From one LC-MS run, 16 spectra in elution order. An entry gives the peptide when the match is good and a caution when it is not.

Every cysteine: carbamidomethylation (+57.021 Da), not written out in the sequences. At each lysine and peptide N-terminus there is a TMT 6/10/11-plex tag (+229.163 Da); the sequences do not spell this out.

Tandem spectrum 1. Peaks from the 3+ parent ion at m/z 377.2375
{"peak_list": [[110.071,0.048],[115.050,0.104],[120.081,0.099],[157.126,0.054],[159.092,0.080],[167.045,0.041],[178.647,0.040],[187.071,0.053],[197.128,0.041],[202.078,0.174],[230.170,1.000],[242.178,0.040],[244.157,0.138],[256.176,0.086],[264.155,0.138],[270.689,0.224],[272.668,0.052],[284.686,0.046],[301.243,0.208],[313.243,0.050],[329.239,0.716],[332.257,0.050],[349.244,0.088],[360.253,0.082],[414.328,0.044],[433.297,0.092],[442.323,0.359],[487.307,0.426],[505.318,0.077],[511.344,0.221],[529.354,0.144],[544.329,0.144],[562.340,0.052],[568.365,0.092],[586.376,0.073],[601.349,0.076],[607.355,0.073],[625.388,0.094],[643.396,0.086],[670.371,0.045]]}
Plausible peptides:
  VLSGGE[-18.0106]K (toss-up)
  VLS[-18.0106]GGEK (long shot)
Same sequence; the site is what is uncertain.
Annotation (best match):
y2 487.307
y2 2+ 244.157
y3 544.329
y3 2+ 272.668
y4 601.349
b1 329.239
b2 442.323
b3 529.354
b4 586.376
b5 643.396
y3-NH3 2+ 264.155
y5-H2O 670.371
b3-H2O 511.344
b4-H2O 568.365
b5-H2O 625.388
a1 301.243
a2 414.328
GG internal 115.050
whole tag 230.170

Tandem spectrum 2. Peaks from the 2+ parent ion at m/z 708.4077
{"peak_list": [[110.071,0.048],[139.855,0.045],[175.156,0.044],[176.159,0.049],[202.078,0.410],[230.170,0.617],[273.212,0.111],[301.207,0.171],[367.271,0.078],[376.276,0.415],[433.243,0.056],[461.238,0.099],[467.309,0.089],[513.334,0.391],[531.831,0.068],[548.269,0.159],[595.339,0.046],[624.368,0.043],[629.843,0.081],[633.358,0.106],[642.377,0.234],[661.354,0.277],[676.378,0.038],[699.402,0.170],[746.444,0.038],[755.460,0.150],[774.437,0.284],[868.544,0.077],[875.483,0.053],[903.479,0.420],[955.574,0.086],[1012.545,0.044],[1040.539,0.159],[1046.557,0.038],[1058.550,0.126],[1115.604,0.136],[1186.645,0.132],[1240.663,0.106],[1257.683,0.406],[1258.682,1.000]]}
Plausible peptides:
  ACSLIEHK (near certain)
Molecular formula: C56[13C]8H108N14[15N]2O17S; Explained intensity: 61%; Residues whose order the peaks leave open: none
Annotation:
y1 376.276
y2 513.334
y3 642.377
y4 755.460
y5 868.544
y6 955.574
y7 1115.604
b1 301.207
b2 461.238
b3 548.269
b4 661.354
b5 774.437
b6 903.479
b7 1040.539
y3-H2O 624.368
a1 273.212
a2 433.243
a4 633.358
a5 746.444
a6 875.483
a7 1012.545
p-H2O 2+ 699.402
H immonium 110.071
whole tag 230.170

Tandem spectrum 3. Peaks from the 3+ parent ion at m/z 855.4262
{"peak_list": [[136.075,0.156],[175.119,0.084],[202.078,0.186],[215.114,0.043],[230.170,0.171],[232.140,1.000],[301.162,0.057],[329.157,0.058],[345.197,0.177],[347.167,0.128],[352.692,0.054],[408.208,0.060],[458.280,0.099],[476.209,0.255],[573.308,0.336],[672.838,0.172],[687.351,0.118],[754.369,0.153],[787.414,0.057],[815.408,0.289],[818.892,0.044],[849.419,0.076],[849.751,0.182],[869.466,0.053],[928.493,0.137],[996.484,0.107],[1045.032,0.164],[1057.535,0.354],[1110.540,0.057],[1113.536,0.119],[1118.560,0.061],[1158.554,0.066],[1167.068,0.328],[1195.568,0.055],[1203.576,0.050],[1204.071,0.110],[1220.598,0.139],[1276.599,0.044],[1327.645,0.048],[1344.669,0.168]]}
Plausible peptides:
  DIDNQLEYPNANKDQ[+0.9840]N[+0.9840]GR (near certain)
Molecular formula: C102[13C]8H172N28[15N]2O40; Explained intensity: 89%; Residues whose order the peaks leave open: P9-D14
Annotation:
y1 175.119
y2 232.140
y3 347.167
y4 476.209
y10 1344.669
y10 2+ 672.838
y11 2+ 754.369
y12 2+ 818.892
y15 2+ 996.484
y17 2+ 1110.540
b1 345.197
b2 458.280
b3 573.308
b4 687.351
b5 815.408
b6 928.493
b7 1057.535
b8 1220.598
b14 2+ 1045.032
b16 2+ 1167.068
b17 2+ 1195.568
y2-NH3 215.114
y3-H2O 329.157
y10-NH3 1327.645
b8-NH3 1203.576
b16-NH3 2+ 1158.554
a5 787.414
p-H2O 3+ 849.419
p-NH3 3+ 849.751
PNANKD internal 869.466
Y immonium 136.075
whole tag 230.170

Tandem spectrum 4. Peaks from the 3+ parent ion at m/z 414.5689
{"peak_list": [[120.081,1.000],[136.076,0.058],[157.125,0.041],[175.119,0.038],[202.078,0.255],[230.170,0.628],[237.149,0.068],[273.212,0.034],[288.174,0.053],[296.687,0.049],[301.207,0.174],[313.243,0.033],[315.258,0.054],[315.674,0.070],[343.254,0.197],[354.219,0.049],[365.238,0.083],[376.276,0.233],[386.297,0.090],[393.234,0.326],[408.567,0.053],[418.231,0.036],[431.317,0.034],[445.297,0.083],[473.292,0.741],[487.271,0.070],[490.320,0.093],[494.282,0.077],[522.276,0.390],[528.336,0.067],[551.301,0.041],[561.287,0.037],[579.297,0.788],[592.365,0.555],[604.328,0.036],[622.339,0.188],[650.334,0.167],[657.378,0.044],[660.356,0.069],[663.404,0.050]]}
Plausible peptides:
  YEGAFS[-18.0106]K (very likely)
Molecular formula: C53[13C]8H90N10[15N]2O15; Explained intensity: 68%; Residues whose order the peaks leave open: none
Annotation:
y1 376.276
y2 445.297
y3 592.365
y3 2+ 296.687
y4 663.404
b1 393.234
b2 522.276
b3 579.297
b4 650.334
y3-NH3 2+ 288.174
b3-H2O 561.287
a1 365.238
a2 494.282
a3 551.301
a4 622.339
p-H2O 3+ 408.567
F immonium 120.081
Y immonium 136.076
whole tag 230.170

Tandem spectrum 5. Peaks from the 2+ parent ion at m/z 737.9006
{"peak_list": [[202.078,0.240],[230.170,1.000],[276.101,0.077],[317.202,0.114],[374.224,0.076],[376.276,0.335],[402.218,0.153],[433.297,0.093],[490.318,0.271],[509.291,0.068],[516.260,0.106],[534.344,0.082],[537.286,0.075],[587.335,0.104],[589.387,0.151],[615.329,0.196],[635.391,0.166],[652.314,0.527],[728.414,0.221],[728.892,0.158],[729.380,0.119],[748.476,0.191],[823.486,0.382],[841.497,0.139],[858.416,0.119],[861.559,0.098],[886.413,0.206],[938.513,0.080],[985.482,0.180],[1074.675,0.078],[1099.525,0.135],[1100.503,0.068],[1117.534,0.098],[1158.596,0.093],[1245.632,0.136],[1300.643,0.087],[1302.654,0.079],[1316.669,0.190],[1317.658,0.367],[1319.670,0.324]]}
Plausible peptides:
  SGYN[+0.9840]SFVNK (near certain)
Molecular formula: C61[13C]8H105N13[15N]2O20; Explained intensity: 55%; Residues whose order the peaks leave open: S5-F6
Annotation:
y1 376.276
y2 490.318
y3 589.387
y5 823.486
y6 938.513
y8 1158.596
b1 317.202
b2 374.224
b3 537.286
b4 652.314
b6 886.413
b7 985.482
b8 1099.525
a3 509.291
a6 858.416
p-H2O 2+ 728.892
p-NH3 2+ 729.380
whole tag 230.170

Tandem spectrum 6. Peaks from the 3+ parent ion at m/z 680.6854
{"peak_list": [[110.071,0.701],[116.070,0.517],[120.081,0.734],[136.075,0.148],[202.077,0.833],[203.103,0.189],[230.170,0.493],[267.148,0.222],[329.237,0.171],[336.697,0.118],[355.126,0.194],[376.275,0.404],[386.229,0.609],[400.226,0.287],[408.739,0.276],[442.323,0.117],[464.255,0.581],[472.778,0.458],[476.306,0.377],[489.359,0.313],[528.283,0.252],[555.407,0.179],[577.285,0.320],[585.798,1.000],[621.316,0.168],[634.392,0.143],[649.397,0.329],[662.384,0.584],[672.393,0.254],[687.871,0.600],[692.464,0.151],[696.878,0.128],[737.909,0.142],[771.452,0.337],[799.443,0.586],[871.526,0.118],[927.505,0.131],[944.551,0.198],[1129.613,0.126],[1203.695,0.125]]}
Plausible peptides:
  LVIHHDPSYTVMTNSP (very likely)
Molecular formula: C88[13C]4H143N22[15N]O27S; Explained intensity: 28%; Residues whose order the peaks leave open: L1-V2, H5-D6, P7-T10, V11-N14
Annotation:
y1 116.070
y2 203.103
b2 442.323
b3 555.407
b4 692.464
b6 944.551
b6 2+ 472.778
b10 2+ 696.878
b10-H2O 2+ 687.871
H immonium 110.071
Y immonium 136.075
whole tag 230.170

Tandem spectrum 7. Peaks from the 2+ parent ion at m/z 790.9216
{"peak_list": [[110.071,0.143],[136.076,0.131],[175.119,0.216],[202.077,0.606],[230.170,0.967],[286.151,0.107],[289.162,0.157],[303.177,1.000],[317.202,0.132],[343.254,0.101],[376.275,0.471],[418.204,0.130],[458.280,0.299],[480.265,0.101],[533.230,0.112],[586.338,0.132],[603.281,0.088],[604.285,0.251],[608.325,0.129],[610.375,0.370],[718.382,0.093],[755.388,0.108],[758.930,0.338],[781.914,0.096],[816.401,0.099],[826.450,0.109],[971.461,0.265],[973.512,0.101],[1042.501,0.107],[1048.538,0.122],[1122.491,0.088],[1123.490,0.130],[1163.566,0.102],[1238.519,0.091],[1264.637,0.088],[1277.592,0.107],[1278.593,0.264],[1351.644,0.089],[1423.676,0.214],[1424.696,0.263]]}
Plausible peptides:
  SYGAFTN[+0.9840]AYK (near certain)
Molecular formula: C68[13C]8H111N13[15N]2O21; Explained intensity: 37%; Residues whose order the peaks leave open: G3-A4, T6-N7
Annotation:
y1 376.275
y3 610.375
y5 826.450
y6 973.512
y9 1264.637
b1 317.202
b2 480.265
b4 608.325
b5 755.388
b7 971.461
b8 1042.501
p-H2O 2+ 781.914
Y immonium 136.076
whole tag 230.170

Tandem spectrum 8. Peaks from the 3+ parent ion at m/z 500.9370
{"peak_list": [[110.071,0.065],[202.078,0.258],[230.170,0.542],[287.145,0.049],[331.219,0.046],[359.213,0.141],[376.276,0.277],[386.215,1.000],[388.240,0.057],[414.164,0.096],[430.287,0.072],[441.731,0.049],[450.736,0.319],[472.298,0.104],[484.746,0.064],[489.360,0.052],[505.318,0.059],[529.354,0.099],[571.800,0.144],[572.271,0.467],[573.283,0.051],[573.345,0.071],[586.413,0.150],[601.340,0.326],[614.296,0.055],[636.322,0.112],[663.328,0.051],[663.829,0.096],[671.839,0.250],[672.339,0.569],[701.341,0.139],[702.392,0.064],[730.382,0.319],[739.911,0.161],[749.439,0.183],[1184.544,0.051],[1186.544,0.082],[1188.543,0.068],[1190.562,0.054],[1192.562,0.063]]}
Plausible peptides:
  EIEEPFEK, carrying a sodium ion in place of a proton (+21.982 Da) at an undetermined site (very likely)
Annotation:
y1 376.276
y2 505.318
y4 749.439
y5 2+ 450.736
y7 2+ 571.800
b1 359.213
b2 472.298
b3 601.340
y5-H2O 2+ 441.731
a1 331.219
a3 573.345
whole tag 230.170

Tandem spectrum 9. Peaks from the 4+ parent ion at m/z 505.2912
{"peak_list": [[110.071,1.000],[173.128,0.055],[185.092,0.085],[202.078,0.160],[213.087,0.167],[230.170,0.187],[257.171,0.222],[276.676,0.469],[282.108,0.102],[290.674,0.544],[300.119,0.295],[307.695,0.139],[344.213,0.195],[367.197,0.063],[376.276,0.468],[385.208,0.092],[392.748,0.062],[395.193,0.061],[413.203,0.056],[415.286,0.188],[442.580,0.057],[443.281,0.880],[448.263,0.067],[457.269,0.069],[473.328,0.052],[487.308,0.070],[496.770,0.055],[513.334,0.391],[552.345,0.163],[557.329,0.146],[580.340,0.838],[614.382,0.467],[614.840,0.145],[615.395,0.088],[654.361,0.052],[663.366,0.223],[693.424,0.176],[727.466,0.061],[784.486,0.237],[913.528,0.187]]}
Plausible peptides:
  NVHIPDSIEGITHK (near certain)
Molecular formula: C84[13C]8H150N22[15N]2O26; Explained intensity: 88%; Residues whose order the peaks leave open: none
Annotation:
y1 376.276
y2 513.334
y2 2+ 257.171
y3 614.382
y3 2+ 307.695
y4 727.466
y5 784.486
y5 2+ 392.748
y6 913.528
y6 2+ 457.269
y8 2+ 557.329
y9 2+ 614.840
y10 2+ 663.366
y10 3+ 442.580
b1 344.213
b2 443.281
b3 580.340
b3 2+ 290.674
b4 693.424
b7 2+ 496.770
y6-H2O 2+ 448.263
y10-H2O 2+ 654.361
a2 415.286
a3 552.345
PD-CO internal 185.092
PD internal 213.087
PDS-H2O internal 282.108
PDS internal 300.119
IPDS internal 413.203
H immonium 110.071
whole tag 230.170

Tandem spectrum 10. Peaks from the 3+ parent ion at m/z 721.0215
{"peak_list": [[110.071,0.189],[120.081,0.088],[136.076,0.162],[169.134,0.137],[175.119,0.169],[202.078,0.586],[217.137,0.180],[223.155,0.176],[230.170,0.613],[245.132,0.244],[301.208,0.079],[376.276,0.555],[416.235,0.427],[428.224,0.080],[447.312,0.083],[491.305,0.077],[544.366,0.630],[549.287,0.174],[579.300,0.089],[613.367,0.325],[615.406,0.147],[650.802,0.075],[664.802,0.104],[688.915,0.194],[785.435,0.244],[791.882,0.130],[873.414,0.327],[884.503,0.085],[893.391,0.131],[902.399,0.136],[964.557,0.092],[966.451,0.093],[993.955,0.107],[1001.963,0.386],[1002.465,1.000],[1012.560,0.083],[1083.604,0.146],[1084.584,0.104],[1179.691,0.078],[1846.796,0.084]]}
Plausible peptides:
  ADYPQMELEVNEDK with a sodium ion in place of a proton (+21.982 Da) (unlocalised) (toss-up)
Annotation:
y1 376.276
y2 491.305
y7 2+ 549.287
y11 2+ 791.882
y12 2+ 873.414
b1 301.208
b2 416.235
b3 579.300
Y immonium 136.076
whole tag 230.170

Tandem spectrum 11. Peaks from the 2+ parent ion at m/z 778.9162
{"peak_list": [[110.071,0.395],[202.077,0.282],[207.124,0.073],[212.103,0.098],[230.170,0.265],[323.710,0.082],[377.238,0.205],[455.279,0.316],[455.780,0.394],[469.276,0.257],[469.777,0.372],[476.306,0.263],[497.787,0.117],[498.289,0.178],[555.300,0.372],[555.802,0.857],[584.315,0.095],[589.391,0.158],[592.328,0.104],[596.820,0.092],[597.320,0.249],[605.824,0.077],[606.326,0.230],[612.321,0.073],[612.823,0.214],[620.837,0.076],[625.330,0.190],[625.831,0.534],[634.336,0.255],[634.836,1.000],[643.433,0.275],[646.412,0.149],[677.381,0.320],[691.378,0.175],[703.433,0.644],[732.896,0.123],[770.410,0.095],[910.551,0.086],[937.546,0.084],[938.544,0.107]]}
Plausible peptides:
  FVIGGPHGDTGLTG (near certain)
Molecular formula: C67[13C]4H110N17[15N]O21; Explained intensity: 37%; Residues whose order the peaks leave open: P6-H7, L12-G14
Annotation:
b1 377.238
b2 476.306
b3 589.391
b4 646.412
b5 703.433
b7 937.546
b7 2+ 469.276
b8 2+ 497.787
b9 2+ 555.300
b10 2+ 605.824
b11 2+ 634.336
b10-H2O 2+ 596.820
b11-H2O 2+ 625.330
p-NH3 2+ 770.410
GGP internal 212.103
H immonium 110.071
whole tag 230.170

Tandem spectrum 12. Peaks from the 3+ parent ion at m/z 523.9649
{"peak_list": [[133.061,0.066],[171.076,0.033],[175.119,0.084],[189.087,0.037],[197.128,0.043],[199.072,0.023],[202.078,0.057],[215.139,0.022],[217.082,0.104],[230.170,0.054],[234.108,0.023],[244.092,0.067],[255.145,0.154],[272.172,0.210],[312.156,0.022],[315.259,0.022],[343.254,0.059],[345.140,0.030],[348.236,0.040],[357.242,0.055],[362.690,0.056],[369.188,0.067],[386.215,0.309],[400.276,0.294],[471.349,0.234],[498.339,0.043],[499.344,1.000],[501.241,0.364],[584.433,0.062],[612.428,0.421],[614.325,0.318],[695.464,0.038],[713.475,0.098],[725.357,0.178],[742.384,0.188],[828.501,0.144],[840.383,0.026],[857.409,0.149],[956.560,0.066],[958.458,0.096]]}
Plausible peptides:
  LGVITN[+0.9840]QIDNPR (near certain)
Molecular formula: C65[13C]4H117N18[15N]O22; Explained intensity: 94%; Residues whose order the peaks leave open: none
Annotation:
y1 175.119
y2 272.172
y3 386.215
y4 501.241
y5 614.325
y6 742.384
y7 857.409
y8 958.458
b1 343.254
b2 400.276
b3 499.344
b4 612.428
b5 713.475
b6 828.501
b7 956.560
y2-NH3 255.145
y3-NH3 369.188
y6-NH3 725.357
y6-H2O 2+ 362.690
y7-NH3 840.383
b5-H2O 695.464
a1 315.259
a3 471.349
a4 584.433
TN[+0.9840]-CO internal 189.087
IT-H2O internal 197.128
TN[+0.9840]-H2O internal 199.072
IT internal 215.139
TN[+0.9840] internal 217.082
N[+0.9840]Q internal 244.092
TN[+0.9840]Q internal 345.140
whole tag 230.170

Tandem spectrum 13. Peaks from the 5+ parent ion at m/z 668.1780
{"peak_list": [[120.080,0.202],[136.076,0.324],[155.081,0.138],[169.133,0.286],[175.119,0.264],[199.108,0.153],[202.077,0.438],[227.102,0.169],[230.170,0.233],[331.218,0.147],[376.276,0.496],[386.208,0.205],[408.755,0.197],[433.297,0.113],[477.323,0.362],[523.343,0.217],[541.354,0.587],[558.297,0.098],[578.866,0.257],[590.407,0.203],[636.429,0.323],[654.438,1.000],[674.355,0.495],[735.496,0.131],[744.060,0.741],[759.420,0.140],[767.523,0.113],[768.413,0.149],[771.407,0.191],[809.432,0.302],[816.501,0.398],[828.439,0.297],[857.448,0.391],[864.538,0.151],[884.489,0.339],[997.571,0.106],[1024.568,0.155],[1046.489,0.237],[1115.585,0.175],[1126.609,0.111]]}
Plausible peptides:
  TPLIISGPVPQGDRQ[+0.9840]EFDVLKPSIDR (toss-up)
  TPLIISGPVPQ[+0.9840]GDRQEFDVLKPSIDR (toss-up)
Same sequence; the site is what is uncertain.
Annotation (best match):
y1 175.119
y8 2+ 578.866
y17 2+ 1115.585
y17 3+ 744.060
y19 3+ 809.432
y20 3+ 828.439
y21 3+ 857.448
b1 331.218
b3 541.354
b4 654.438
b5 767.523
b3-H2O 523.343
b4-H2O 636.429
GP internal 155.081
F immonium 120.080
whole tag 230.170

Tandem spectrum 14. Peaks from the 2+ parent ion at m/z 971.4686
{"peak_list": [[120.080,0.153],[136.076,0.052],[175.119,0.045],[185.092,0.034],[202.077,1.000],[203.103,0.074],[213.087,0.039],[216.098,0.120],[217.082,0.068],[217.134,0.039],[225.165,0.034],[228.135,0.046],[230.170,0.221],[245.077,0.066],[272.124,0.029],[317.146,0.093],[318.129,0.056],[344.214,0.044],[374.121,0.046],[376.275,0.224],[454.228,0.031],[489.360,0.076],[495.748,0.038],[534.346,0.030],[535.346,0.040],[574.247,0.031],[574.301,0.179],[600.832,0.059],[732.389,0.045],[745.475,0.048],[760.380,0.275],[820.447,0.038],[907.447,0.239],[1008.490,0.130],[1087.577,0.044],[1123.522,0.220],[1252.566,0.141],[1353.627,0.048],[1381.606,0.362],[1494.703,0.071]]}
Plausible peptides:
  NTEWFTDEEILNTT (near certain)
Molecular formula: C83[13C]4H129N18[15N]O31; Explained intensity: 56%; Residues whose order the peaks leave open: T2-E3, I10-T14
Annotation:
b1 344.214
b3 574.301
b4 760.380
b5 907.447
b6 1008.490
b7 1123.522
b8 1252.566
b9 1381.606
y2-H2O 203.103
y3-H2O 317.146
y3-NH3 318.129
a4 732.389
NT internal 216.098
TD internal 217.082
LN internal 228.135
DE internal 245.077
DEE internal 374.121
F immonium 120.080
whole tag 230.170

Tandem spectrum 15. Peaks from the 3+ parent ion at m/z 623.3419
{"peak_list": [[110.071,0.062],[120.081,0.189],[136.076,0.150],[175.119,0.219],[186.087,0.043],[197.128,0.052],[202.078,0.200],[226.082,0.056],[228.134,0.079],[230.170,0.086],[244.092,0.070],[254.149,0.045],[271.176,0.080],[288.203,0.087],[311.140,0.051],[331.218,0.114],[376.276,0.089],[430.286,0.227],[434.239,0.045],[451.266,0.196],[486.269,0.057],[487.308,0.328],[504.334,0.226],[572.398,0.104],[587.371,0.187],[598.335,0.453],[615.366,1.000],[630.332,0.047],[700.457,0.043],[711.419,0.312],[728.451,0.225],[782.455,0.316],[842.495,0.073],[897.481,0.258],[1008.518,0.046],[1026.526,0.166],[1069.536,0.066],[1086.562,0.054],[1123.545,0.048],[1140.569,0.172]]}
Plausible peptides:
  TVGQLNEDALFYLR (near certain)
Molecular formula: C82[13C]4H135N20[15N]O25; Explained intensity: 86%; Residues whose order the peaks leave open: none
Annotation:
y1 175.119
y2 288.203
y3 451.266
y4 598.335
y5 711.419
y6 782.455
y7 897.481
y8 1026.526
y9 1140.569
b1 331.218
b2 430.286
b3 487.308
b4 615.366
b5 728.451
b6 842.495
b8 1086.562
y2-NH3 271.176
y3-NH3 434.239
y8-H2O 1008.518
y9-NH3 1123.545
b8-NH3 1069.536
a4 587.371
a5 700.457
GQ internal 186.087
NE-H2O internal 226.082
LN internal 228.134
NE internal 244.092
FY internal 311.140
F immonium 120.081
Y immonium 136.076
whole tag 230.170

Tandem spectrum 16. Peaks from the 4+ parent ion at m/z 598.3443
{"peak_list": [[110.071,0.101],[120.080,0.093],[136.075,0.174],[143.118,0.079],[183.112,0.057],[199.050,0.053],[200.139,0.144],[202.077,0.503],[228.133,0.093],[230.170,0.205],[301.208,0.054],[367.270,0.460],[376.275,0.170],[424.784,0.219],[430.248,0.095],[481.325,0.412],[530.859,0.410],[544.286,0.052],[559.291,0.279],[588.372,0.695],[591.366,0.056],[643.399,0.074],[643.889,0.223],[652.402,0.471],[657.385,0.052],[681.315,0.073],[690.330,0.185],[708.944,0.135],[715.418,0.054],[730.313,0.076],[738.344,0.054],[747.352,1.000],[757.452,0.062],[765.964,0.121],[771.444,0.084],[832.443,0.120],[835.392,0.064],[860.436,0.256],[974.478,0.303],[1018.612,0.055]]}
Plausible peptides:
  AQ[+0.9840]EMGINLQDVLDKK (near certain)
Molecular formula: C96[13C]12H183N22[15N]3O32S; Explained intensity: 79%; Residues whose order the peaks leave open: none
Annotation:
y1 376.275
y2 2+ 367.270
y3 2+ 424.784
y4 2+ 481.325
y5 2+ 530.859
y6 2+ 588.372
y7 2+ 652.402
y8 2+ 708.944
y9 2+ 765.964
b1 301.208
b2 430.248
b3 559.291
b4 690.330
b5 747.352
b6 860.436
b7 974.478
y7-H2O 2+ 643.399
y7-NH3 2+ 643.889
y9-NH3 2+ 757.452
a6 832.443
IN-CO internal 200.139
IN internal 228.133
whole tag 230.170

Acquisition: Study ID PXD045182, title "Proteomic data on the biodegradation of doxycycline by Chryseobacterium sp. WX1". This sample is of Chryseobacterium sp. P567 origin. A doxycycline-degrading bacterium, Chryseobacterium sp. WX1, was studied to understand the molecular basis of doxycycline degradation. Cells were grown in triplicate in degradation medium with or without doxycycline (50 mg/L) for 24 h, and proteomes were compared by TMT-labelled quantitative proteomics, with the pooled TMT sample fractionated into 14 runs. Protein cleavage by trypsin. Instrument used: Orbitrap Exploris 480. Fragmentation used: HCD.